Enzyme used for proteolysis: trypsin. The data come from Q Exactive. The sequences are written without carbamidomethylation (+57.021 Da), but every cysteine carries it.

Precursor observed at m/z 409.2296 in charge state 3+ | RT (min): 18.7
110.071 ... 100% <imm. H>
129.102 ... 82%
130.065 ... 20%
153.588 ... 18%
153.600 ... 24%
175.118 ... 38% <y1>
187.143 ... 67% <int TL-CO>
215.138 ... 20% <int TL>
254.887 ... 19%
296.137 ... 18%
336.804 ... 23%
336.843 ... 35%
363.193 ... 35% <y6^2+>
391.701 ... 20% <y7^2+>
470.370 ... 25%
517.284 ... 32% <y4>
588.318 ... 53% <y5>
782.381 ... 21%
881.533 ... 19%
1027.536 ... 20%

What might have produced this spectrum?
KTLTGHAGWVR (99%)

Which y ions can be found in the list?
y1, y4, y5, y6 and y7.

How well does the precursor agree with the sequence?
Compared with the calculated m/z (409.2315), the error amounts to -4.7 ppm.